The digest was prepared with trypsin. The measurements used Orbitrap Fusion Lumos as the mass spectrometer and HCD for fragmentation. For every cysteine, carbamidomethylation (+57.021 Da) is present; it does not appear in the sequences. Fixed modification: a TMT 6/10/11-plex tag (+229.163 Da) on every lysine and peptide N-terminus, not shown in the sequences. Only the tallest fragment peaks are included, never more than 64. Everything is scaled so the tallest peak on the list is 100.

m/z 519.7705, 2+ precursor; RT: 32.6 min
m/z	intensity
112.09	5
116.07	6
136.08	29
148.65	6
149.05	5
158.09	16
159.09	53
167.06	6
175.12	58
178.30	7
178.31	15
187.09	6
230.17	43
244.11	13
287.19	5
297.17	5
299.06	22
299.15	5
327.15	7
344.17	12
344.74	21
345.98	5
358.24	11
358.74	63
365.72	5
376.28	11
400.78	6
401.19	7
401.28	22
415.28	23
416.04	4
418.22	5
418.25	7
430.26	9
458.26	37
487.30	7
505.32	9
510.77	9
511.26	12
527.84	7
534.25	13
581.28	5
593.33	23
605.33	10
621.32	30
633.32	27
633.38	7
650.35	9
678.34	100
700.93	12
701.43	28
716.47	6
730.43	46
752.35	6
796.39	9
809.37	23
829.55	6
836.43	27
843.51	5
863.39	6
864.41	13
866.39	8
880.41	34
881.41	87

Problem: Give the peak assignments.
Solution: 175.12: y1, 418.22: y3, 581.28: y4, 752.35: y6, 287.19: b1, 458.26: b3, 621.32: b4, 678.34: b5, 158.09: y1-NH3, 344.17: y2-NH3, 401.19: y3-NH3, 430.26: a3, 593.33: a4, 650.35: a5, 510.77: prec-H2O^2+, 511.26: prec-NH3^2+, 112.09: immonium R-NH3, 136.08: immonium Y, 159.09: immonium W, 230.17: cleaved tag

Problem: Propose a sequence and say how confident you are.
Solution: GGNYGWR, probability 99%
Another precursor seems to contribute: KEIPQEK (3+), giving 376.28: y1, 505.32: y2, 633.38: y3, 716.47: b2, 730.43: y4, 829.55: b3, 843.51: y5